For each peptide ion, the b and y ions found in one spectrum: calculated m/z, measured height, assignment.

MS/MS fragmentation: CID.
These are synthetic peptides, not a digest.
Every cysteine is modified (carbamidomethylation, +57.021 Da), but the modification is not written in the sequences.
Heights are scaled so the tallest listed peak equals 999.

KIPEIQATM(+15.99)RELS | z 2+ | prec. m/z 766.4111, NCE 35
242.186 : 28 (b2)
339.239 : 8 (b3)
348.177 : 3 (y3)
355.216 : 9 (b6++)
412.203 : 5 (y7++)
441.258 : 8 (b8++)
468.282 : 52 (b4)
476.232 : 2 (y8++)
504.278 : 50 (y4)
532.774 : 4 (y9++)
581.366 : 36 (b5)
592.826 : 9 (b10++)
597.295 : 9 (y10++)
645.822 : 999 (y11++)
651.313 : 51 (y5)
657.348 : 191 (b11++)
702.364 : 245 (y12++)
709.424 : 40 (b6)
713.890 : 774 (b12++)
752.361 : 72 (y6)
780.461 : 13 (b7)
823.398 : 96 (y7)
881.509 : 5 (b8)
951.456 : 128 (y8)
1028.544 : 30 (b9)
1064.541 : 102 (y9)
1184.646 : 12 (b10)
1193.583 : 13 (y10)
1290.636 : 455 (y11)
1313.688 : 6 (b11)
1403.720 : 23 (y12)
1426.772 : 1 (b12)

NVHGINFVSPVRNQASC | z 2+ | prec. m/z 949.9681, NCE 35
351.178 : 15 (b3)
408.199 : 67 (b4)
521.283 : 94 (b5)
559.275 : 31 (y10++)
579.219 : 31 (y5)
582.812 : 23 (b11++)
635.326 : 50 (b6)
717.884 : 55 (b13++)
735.320 : 41 (y6)
774.883 : 67 (y14++)
781.913 : 175 (b14++)
782.394 : 175 (b7)
817.432 : 272 (b15++)
843.412 : 445 (y15++)
860.948 : 232 (b16++)
881.463 : 232 (b8)
892.947 : 102 (y16++)
931.441 : 999 (y8)
968.495 : 15 (b9)
1018.473 : 350 (y9)
1117.542 : 64 (y10)
1164.616 : 39 (b11)
1264.610 : 88 (y11)
1320.717 : 23 (b12)
1378.653 : 182 (y12)
1434.760 : 50 (b13)
1491.737 : 11 (y13)
1548.759 : 55 (y14)
1633.856 : 18 (b15)
1720.888 : 17 (b16)

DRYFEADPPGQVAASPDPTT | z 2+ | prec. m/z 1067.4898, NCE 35
318.166 : 29 (y3)
433.193 : 7 (y4)
435.199 : 9 (b3)
530.246 : 140 (y5)
582.267 : 22 (b4)
617.278 : 168 (y6)
688.315 : 59 (y7)
688.318 : 59 (b12++)
711.310 : 45 (b5)
723.836 : 3 (b13++)
759.352 : 89 (y8)
759.355 : 89 (b14++)
782.347 : 109 (b6)
802.871 : 9 (b15++)
851.397 : 6 (b16++)
858.420 : 43 (y9)
897.374 : 999 (b7)
908.910 : 38 (b17++)
957.437 : 17 (b18++)
986.479 : 16 (y10)
994.427 : 50 (b8)
1007.961 : 111 (b19++)
1009.976 : 13 (y19++)
1043.500 : 7 (y11)
1091.479 : 3 (b9)
1140.553 : 36 (y12)
1148.501 : 11 (b10)
1237.606 : 767 (y13)
1276.559 : 50 (b11)
1352.633 : 77 (y14)
1375.628 : 109 (b12)
1423.670 : 23 (y15)
1446.665 : 80 (b13)
1517.702 : 189 (b14)
1552.713 : 15 (y16)
1604.734 : 180 (b15)
1699.781 : 2 (y17)
1701.787 : 2 (b16)
1816.814 : 62 (b17)
1862.844 : 3 (y18)

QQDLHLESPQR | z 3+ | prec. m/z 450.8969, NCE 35
152.092 : 2 (y2++)
175.119 : 36 (y1)
200.619 : 98 (y3++)
244.135 : 87 (y4++)
257.124 : 15 (b2)
303.178 : 95 (y2)
311.651 : 22 (b5++)
365.198 : 101 (y6++)
368.193 : 47 (b6++)
372.151 : 79 (b3)
400.230 : 263 (y3)
432.714 : 98 (b7++)
433.728 : 769 (y7++)
476.230 : 6 (b8++)
485.235 : 4 (b4)
487.262 : 356 (y4)
490.270 : 999 (y8++)
547.783 : 876 (y9++)
588.786 : 15 (b10++)
611.812 : 16 (y10++)
616.305 : 121 (y5)
622.294 : 41 (b5)
729.389 : 88 (y6)
735.378 : 2 (b6)
864.421 : 1 (b7)
866.448 : 6 (y7)

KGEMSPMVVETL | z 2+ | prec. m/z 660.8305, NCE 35
233.150 : 44 (y2)
315.166 : 7 (b3)
362.192 : 1 (y3)
381.170 : 7 (b7++)
430.704 : 8 (b8++)
446.207 : 10 (b4)
461.261 : 8 (y4)
480.238 : 14 (b9++)
560.329 : 28 (y5)
595.283 : 999 (b11++)
630.292 : 20 (b6)
691.370 : 2 (y6)
761.332 : 12 (b7)
788.422 : 4 (y7)
860.400 : 35 (b8)
875.454 : 1 (y8)
959.469 : 36 (b9)
1006.495 : 4 (y9)
1088.511 : 62 (b10)
1135.537 : 10 (y10)
1189.559 : 16 (b11)
1192.559 : 102 (y11)

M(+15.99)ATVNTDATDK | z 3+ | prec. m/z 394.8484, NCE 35
147.113 : 335 (y1)
182.097 : 111 (y3++)
217.616 : 122 (y4++)
219.080 : 296 (b2)
262.140 : 75 (y2)
275.129 : 158 (y5++)
320.127 : 224 (b3)
325.653 : 395 (y6++)
363.187 : 729 (y3)
419.196 : 223 (b4)
434.225 : 699 (y4)
533.239 : 999 (b5)
549.251 : 863 (y5)
634.286 : 241 (b6)
650.299 : 213 (y6)
749.313 : 26 (b7)